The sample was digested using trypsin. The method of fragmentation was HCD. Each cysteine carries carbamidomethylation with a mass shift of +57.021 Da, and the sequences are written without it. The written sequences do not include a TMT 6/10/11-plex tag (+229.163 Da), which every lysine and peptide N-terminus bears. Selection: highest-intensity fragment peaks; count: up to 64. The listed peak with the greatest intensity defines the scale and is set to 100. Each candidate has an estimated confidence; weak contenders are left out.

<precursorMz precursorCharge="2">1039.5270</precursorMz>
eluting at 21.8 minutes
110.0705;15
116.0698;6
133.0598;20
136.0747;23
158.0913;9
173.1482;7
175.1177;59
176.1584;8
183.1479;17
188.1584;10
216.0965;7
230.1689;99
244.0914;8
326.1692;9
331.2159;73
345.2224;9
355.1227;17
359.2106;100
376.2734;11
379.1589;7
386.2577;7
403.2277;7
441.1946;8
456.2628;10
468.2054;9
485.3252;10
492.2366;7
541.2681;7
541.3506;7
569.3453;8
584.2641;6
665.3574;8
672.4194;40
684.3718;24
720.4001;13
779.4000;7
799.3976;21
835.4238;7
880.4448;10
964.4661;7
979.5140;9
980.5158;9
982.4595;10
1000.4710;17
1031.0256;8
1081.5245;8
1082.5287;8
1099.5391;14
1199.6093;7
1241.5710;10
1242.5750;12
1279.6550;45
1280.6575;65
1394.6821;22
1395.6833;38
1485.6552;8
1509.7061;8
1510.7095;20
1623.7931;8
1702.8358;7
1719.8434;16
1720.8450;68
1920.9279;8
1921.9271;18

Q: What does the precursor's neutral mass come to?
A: Mass (neutral) 2077.039 Da, computed as (m/z − 1.00728) × 2.

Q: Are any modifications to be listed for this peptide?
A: No, there is none to report.

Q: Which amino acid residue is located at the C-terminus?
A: Arginine, written R.

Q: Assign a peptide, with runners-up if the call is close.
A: EPLDDGGSVVTNYVVER (prob. 99%)

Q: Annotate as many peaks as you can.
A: {"136.07": "imm. Y", "158.09": "y1-NH3", "175.12": "y1", "216.10": "int TN", "230.17": "whole tag", "326.17": "int PLD", "331.22": "a1", "359.21": "b1", "379.16": "int TNY", "403.23": "y3", "441.19": "int PLDD", "456.26": "b2", "541.35": "a3", "569.35": "b3", "665.36": "y5", "684.37": "b4", "779.40": "y6", "799.40": "b5", "880.44": "y7", "979.51": "y8", "980.52": "y8 13C", "982.46": "b8-H2O", "1000.47": "b8", "1081.52": "b9-H2O", "1082.53": "b9-H2O 13C", "1099.54": "b9", "1279.66": "y12", "1280.66": "y12 13C", "1394.68": "y13", "1395.68": "b12-H2O", "1509.71": "y14", "1719.84": "y16"}

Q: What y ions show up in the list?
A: y1, y3, y5, y6, y7, y8, y12, y13, y14 and y16.

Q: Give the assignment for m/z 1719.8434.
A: m/z 1719.8434 represents y16, namely the last 16 residues (PLDDGGSVVTNYVVER), charge 1+.